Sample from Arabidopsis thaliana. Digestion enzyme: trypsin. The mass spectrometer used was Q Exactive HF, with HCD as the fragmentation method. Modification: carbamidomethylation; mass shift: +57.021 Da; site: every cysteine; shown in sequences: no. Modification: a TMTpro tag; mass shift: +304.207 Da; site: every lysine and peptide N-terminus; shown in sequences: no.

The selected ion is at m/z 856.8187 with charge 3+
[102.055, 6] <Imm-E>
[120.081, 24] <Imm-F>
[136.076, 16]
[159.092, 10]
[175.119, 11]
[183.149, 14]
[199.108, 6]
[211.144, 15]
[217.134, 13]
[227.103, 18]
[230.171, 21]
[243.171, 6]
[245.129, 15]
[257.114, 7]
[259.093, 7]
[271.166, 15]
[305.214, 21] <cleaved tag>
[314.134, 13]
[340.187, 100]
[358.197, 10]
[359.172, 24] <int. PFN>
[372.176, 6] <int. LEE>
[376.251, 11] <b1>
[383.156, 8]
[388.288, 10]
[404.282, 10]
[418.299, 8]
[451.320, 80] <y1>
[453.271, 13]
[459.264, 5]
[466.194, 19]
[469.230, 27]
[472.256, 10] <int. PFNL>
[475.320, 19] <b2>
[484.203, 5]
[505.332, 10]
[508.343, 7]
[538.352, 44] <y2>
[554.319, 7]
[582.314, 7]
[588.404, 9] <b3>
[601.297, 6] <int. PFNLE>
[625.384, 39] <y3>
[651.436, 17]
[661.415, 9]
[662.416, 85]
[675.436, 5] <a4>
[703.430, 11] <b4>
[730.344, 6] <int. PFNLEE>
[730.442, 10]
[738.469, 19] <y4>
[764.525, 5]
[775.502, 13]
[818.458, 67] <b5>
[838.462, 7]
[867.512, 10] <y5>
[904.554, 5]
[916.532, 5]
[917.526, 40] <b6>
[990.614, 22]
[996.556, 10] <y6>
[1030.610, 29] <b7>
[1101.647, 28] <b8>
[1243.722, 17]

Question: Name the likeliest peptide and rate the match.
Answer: AVIDDVLAPFNLEEISSK
Confidence: high
Alternatives: none

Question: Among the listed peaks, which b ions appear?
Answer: b1, b2, b3, b4, b5, b6, b7 and b8.

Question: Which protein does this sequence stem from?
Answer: MA3 DOMAIN-CONTAINING TRANSLATION REGULATORY FACTOR 3 (MRF3, Q8W4Q4), residues 519 to 536 (other genes whose proteins hold it: 1).

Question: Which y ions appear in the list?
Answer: y1, y2, y3, y4, y5 and y6.

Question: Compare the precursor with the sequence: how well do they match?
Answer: The calculated m/z equals 856.8187; accordingly, the error equals 0.0 ppm.